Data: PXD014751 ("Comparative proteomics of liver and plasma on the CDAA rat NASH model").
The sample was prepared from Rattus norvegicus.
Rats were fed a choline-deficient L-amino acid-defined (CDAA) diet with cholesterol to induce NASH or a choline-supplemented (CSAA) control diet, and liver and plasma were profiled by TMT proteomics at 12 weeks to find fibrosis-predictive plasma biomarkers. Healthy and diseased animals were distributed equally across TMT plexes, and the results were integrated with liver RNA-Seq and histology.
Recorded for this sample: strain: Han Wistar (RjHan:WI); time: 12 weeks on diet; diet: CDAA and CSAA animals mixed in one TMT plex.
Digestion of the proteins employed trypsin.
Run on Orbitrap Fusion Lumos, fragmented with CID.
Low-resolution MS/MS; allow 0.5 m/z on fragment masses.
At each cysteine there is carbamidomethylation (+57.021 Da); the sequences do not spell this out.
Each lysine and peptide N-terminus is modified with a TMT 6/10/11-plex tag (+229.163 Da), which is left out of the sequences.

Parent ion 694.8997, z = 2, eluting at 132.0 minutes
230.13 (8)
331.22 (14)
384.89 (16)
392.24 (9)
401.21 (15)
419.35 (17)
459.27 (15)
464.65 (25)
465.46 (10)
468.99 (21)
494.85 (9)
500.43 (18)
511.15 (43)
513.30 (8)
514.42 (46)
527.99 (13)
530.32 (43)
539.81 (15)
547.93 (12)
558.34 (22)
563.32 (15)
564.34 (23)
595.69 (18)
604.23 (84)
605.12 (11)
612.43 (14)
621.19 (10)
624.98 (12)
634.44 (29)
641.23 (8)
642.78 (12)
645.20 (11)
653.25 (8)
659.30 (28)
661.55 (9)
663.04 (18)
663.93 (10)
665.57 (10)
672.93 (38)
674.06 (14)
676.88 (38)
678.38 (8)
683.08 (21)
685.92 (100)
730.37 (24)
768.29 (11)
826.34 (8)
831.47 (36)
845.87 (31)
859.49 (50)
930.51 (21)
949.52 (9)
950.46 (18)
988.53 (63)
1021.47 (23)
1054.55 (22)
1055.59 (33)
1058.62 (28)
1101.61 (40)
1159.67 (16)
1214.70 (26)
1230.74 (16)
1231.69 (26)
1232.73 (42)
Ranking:
1. TQVTAEELLR 99%
Modified residues: only the fixed ones
Molecular formula: C57[13C]4H106N15[15N]O20
Precursor mass error: -1.8 ppm
Intensity explained: 36%
Observed mass: 1387.785 Da
Order not fixed by the main ion series: A5-E6
Annotation:
  331.22 b(1)
  401.21 y(3)
  459.27 b(2)
  513.30 y(4)-17
  530.32 y(4) or a(3)
  558.34 b(3)
  659.30 b(4) or y(5)
  685.92 parent-18(2+)
  730.37 y(6)
  831.47 y(7)
  859.49 b(6)
  930.51 y(8)
  988.53 b(7)
  1058.62 y(9)
  1101.61 b(8)
  1214.70 b(9)